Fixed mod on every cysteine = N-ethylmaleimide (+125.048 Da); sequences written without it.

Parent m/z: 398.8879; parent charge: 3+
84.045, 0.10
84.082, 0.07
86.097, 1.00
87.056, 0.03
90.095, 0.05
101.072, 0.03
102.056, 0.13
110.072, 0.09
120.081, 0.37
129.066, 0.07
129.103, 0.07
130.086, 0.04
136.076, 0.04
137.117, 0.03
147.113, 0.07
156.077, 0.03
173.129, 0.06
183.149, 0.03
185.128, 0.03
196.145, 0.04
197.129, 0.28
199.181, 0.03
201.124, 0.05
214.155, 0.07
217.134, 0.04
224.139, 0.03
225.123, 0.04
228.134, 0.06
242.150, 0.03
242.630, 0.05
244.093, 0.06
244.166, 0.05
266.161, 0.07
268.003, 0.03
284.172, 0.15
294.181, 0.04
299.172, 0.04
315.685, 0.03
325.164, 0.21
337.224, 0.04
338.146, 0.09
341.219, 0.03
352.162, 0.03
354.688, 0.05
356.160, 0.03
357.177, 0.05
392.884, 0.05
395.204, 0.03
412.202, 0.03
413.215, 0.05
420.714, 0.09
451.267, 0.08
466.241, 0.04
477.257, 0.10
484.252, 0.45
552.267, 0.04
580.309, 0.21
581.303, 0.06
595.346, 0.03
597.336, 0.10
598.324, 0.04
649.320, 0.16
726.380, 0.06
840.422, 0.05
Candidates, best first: {"QLLQDEHLAK": "90%"}
Modified residues: none
Theoretical neutral mass: 1193.6404 Da
Precursor error: +1.2 ppm
Share of listed intensity explained: 48%
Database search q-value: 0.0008
Fragment matches: 147.11 (y1); 597.34 (y5); 299.17 (y5++); 840.42 (y7); 420.71 (y7++); 477.26 (y8++); 242.15 (b2); 598.32 (b5); 129.10 (y1-H2O); 130.09 (y1-NH3); 201.12 (y2-NH3); 451.27 (y4-NH3); 412.20 (y7-NH3++); 224.14 (b2-H2O); 225.12 (b2-NH3); 337.22 (b3-H2O); 580.31 (b5-H2O); 101.07 (a1); 214.16 (a2); 392.88 (precursor-H2O+++); 185.13 (int(LA)); 244.09 (int(QD)); 357.18 (int(LQD)); 84.05 (imm E-H2O); 84.08 (imm K-NH3); 86.10 (imm L/I); 102.06 (imm E); 110.07 (imm H)

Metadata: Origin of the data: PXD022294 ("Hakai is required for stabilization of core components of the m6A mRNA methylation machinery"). The sample was taken from Drosophila melanogaster. Sample conditions: strain: S2R+; material: cells; silac mix: Hakai knockdown (heavy) vs lacZ control knockdown (light), forward. Cleavage enzyme: trypsin. Peptides were fragmented with HCD and the spectra were recorded on Q Exactive Plus.